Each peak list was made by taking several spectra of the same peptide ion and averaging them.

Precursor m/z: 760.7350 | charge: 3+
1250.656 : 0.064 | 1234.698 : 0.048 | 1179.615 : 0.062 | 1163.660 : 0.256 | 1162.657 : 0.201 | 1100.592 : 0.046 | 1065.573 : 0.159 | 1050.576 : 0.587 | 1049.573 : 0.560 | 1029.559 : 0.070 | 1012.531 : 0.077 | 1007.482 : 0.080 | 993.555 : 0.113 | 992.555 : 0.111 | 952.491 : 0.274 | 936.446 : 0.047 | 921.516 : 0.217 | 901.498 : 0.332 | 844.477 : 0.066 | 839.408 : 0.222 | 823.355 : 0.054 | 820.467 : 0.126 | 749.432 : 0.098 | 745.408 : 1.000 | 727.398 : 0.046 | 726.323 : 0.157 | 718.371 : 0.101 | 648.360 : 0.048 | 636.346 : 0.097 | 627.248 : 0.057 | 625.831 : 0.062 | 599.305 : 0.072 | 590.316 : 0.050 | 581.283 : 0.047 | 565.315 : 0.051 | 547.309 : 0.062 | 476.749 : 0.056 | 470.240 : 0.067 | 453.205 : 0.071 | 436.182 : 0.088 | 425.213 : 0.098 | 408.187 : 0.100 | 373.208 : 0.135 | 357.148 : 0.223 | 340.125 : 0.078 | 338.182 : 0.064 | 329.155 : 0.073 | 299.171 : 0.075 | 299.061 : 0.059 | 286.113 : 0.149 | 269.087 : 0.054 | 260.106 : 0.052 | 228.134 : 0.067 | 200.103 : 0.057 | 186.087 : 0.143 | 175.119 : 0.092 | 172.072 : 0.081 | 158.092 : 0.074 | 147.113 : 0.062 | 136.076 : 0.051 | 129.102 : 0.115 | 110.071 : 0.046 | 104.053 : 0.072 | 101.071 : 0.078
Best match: MQTEHVILLN(+0.98)AQGVPTGTLEK [98%]
Formula: C99H166N26O33S | Monoisotopic mass: 2279.1831 Da | Matched intensity: 40% | Bond coverage: 13 of 20 | Organism: Escherichia coli
Fragment assignments:
m/z 147.11: y_1+
m/z 547.31: y_5+
m/z 648.36: y_6+
m/z 745.41: y_7+
m/z 373.21: y_7++
m/z 844.48: y_8+
m/z 901.50: y_9+
m/z 1029.56: y_10+
m/z 1100.59: y_11+
m/z 260.11: b_2+
m/z 726.32: b_6+
m/z 839.41: b_7+
m/z 952.49: b_8+
m/z 476.75: b_8++
m/z 1065.57: b_9+
m/z 129.10: y_1-H2O+
m/z 727.40: y_7-H2O+
m/z 1012.53: y_10-NH3+
m/z 599.31: y_12-H2O++
m/z 101.07: Q immonium
m/z 104.05: M immonium
m/z 110.07: H immonium

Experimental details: The sample was obtained from Escherichia coli. Fragmentation: HCD.